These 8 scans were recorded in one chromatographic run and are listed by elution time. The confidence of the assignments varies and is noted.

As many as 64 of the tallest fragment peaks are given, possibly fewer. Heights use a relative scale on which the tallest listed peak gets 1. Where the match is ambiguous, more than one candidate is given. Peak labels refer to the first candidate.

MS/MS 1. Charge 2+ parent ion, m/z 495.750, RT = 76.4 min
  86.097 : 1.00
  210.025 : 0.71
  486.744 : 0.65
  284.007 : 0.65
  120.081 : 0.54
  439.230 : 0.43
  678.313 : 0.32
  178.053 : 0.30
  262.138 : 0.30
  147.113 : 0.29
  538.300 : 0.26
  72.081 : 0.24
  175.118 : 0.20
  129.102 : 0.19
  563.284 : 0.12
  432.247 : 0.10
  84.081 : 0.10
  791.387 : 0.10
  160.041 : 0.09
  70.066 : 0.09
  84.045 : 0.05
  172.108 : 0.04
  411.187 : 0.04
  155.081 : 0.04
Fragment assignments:
| m/z | ion |
|---|---|
| 147.113 | y1+ +K |
| 262.138 | y2+ +D |
| 432.247 | y4+ +AV |
| 563.284 | y5+ +M |
| 678.313 | y6+ +D |
| 791.387 | y7+ +L |
| 129.102 | y1-H2O+ |
| 411.187 | b4-NH3+ |
| 172.108 | a2+ |
| 486.744 | precursor-H2O++ |
| 72.081 | immonium V |
| 84.045 | immonium Q-NH3 |
| 84.081 | immonium K-NH3 |
| 86.097 | immonium L/I |
Rank 1: QALDMAVDK
Chance of being right: 99%
PTMs: none; Matched intensity: 52%; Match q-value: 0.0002; From protein: Dipeptide ABC transporter-periplasmic binding protein (dppA-III, Q88PG5); Organism: Pseudomonas putida

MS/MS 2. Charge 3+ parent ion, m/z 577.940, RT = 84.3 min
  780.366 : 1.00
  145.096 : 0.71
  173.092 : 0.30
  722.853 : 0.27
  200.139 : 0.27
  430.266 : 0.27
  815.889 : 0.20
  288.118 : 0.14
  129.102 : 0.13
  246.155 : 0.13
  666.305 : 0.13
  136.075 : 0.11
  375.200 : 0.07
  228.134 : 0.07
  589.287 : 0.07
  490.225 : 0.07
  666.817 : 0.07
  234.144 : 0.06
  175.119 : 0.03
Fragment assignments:
| m/z | ion |
|---|---|
| 175.119 | y1+ +R |
| 246.155 | y2+ +A |
| 375.200 | y3+ +E |
| 490.225 | y4+ +D |
| 589.287 | y5+ +V |
| 666.305 | y12++ |
| 722.853 | y13++ +L |
| 780.366 | y14++ +D |
| 815.889 | y15++ +A |
| 173.092 | b2+ +TA |
| 288.118 | b3+ +D |
| 145.096 | a2+ |
Rank 1: TADLIRDEGGDVDEAR
Chance of being right: 99%
PTMs: none; Matched intensity: 76%; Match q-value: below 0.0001; From protein: Copper resistance protein B (copB-II, Q88C04); Organism: Pseudomonas putida

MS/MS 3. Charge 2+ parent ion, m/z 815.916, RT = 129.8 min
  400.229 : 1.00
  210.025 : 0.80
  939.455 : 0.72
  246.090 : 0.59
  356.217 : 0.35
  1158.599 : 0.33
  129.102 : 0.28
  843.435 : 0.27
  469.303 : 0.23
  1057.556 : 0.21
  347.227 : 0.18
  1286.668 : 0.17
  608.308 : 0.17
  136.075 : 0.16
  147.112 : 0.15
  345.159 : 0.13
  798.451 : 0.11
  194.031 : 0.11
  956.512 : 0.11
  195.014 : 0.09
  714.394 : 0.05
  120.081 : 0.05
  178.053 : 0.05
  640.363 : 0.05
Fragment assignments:
| m/z | ion |
|---|---|
| 400.229 | y3+ +PQR |
| 714.394 | y6+ +QSV |
| 843.435 | y7+ +E |
| 956.512 | y8+ +L |
| 1057.556 | y9+ +T |
| 1158.599 | y10+ +T |
| 1286.668 | y11+ +Q |
| 246.090 | b2+ +MN |
| 345.159 | b3+ +V |
Rank 1: MNVQTTLEQSVPQR
Chance of being right: 99%
PTMs: none; Matched intensity: 45%; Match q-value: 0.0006; From protein: Metallopeptidase (PP_2238, Q88KQ2); Organism: Pseudomonas putida

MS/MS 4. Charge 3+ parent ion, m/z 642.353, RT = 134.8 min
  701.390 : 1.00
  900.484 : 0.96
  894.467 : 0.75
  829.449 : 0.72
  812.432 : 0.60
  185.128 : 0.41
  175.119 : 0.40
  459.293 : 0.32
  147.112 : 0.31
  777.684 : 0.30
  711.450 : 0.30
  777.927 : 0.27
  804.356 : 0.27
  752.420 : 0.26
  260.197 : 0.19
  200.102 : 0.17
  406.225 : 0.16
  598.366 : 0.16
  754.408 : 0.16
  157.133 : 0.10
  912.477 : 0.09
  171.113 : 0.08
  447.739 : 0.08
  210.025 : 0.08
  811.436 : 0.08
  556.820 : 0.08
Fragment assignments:
| m/z | ion |
|---|---|
| 147.112 | y1+ +K |
| 260.197 | y2+ +L |
| 459.293 | y4+ +AQ |
| 701.390 | y6+ +NQ |
| 829.449 | y7+ +Q |
| 900.484 | y8+ +A |
| 185.128 | b2+ +IA |
| 754.408 | b7+ |
| 811.436 | b8+ +G |
| 912.477 | b9+ +T |
| 812.432 | y7-NH3+ |
| 894.467 | b9-H2O+ |
| 157.133 | a2+ |
| 200.102 | int. QA |
Rank 1: IALQQAEGTLAQNQAQLK
Chance of being right: 99%
PTMs: none; Matched intensity: 70%; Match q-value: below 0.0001; From protein: Multidrug efflux transport system-putative membrane fusion protein (mdtA, Q88GY1); Organism: Pseudomonas putida

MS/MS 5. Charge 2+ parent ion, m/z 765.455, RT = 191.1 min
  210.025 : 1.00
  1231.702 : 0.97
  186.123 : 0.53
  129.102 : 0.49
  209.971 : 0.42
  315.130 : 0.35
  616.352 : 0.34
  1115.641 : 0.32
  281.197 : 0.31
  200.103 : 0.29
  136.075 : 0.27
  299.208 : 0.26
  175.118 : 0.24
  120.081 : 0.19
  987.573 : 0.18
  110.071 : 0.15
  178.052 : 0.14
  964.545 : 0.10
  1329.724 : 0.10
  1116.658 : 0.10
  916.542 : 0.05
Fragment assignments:
| m/z | ion |
|---|---|
| 175.118 | y1+ +R |
| 964.545 | y8+ |
| 1231.702 | y11+ +PGL |
| 616.352 | y11++ |
| 186.123 | b2+ +GK |
| 299.208 | b3+ +L |
| 281.197 | b3-H2O+ |
| 136.075 | immonium Y |
Rank 1: GKLPGLTELGLLYR
Chance of being right: 90%
PTMs: none; Matched intensity: 45%; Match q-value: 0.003; From protein: RNA helicase (hrpA, Q88EC0); Organism: Pseudomonas putida

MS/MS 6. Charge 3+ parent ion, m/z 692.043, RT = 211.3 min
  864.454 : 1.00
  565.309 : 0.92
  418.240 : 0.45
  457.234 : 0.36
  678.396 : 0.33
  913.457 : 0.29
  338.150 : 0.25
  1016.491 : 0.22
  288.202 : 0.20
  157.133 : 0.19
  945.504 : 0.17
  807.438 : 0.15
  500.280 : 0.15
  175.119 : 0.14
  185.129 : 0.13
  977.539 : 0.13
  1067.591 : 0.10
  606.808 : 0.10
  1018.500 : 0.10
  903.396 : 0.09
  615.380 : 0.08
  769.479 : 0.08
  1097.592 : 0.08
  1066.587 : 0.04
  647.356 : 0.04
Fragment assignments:
| m/z | ion |
|---|---|
| 175.119 | y1+ +R |
| 418.240 | y4+ +GVS |
| 565.309 | y5+ +F |
| 678.396 | y6+ +I |
| 807.438 | y7+ +E |
| 864.454 | y8+ +G |
| 977.539 | y9+ +L |
| 945.504 | y18++ |
| 185.129 | b2+ +LA |
| 1097.592 | b11+ |
| 157.133 | a2+ |
Rank 1: LAPGTKLSEEALGEIFGVSR
Chance of being right: 90%
PTMs: none; Matched intensity: 64%; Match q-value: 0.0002; From protein: Transcriptional regulator, GntR family (PP_4283, Q88F16); Organism: Pseudomonas putida

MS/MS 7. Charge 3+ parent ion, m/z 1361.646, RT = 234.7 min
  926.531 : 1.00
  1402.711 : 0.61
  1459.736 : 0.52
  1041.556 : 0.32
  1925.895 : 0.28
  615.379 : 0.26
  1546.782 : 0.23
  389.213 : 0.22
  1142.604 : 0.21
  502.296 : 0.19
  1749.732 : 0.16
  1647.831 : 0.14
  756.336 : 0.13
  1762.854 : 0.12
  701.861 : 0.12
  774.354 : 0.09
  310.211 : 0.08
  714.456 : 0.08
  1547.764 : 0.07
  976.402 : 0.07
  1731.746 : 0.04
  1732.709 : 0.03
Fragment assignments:
| m/z | ion |
|---|---|
| 389.213 | y3+ +DVR |
| 502.296 | y4+ +I |
| 615.379 | y5+ +I |
| 714.456 | y6+ +V |
| 926.531 | y8+ +PD |
| 1041.556 | y9+ +D |
| 1142.604 | y10+ +T |
| 1402.711 | y12+ +PY |
| 701.861 | y12++ |
| 1459.736 | y13+ +G |
| 1546.782 | y14+ +S |
| 1647.831 | y15+ +T |
| 1762.854 | y16+ +D |
| 1925.895 | y17+ +Y |
| 774.354 | b7+ |
| 1749.732 | b17+ |
| 756.336 | b7-H2O+ |
| 1731.746 | b17-H2O+ |
| 1732.709 | b17-NH3+ |
| 310.211 | int. PVL |
Rank 1: EISLDDTPTDFGGESNAPVLVYDTSGPYTDPDVIIDVR
Chance of being right: 90%
PTMs: none; Matched intensity: 97%; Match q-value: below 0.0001; From protein: Phosphomethylpyrimidine synthase (thiC, Q88DA5); Organism: Pseudomonas putida

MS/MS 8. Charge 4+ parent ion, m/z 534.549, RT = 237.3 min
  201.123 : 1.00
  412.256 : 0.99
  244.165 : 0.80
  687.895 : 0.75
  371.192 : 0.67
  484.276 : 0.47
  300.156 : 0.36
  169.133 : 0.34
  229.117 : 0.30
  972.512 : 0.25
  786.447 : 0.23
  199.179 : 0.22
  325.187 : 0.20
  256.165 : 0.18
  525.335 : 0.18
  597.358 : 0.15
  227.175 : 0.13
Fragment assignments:
| m/z | ion |
|---|---|
| 244.165 | y2+ +PK |
| 412.256 | y4+ +PA |
| 525.335 | y5+ +L |
| 786.447 | y8+ +GGF |
| 972.512 | y10+ +GE |
| 229.117 | b2+ +DI |
| 300.156 | b3+ +A |
| 371.192 | b4+ +A |
| 484.276 | b5+ +I |
| 597.358 | b6+ +I |
| 201.123 | a2+ |
| 199.179 | int. II-CO |
| 227.175 | int. II |
| 256.165 | int. IAA |
| 325.187 | int. PVQ |
Rank 1: DIAAIILEPVQGEGGFLPAPK
Chance of being right: 50%
Runners-up: DIAAIIIEPVQGEGGFLPAPK [50%]

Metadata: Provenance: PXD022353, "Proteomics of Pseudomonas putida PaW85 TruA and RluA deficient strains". The sample derives from Pseudomonas putida KT2440. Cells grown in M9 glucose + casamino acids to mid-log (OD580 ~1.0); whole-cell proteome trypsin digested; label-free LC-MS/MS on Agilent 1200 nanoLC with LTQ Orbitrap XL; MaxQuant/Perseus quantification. Conditions of this sample: strain: PaW85 (KT2440 isogenic); material: whole cells; genotype: truA deletion; medium: M9 glucose + casamino acids; time: mid-log phase. Protease used: trypsin. What were the spectra measured on? LTQ Orbitrap XL.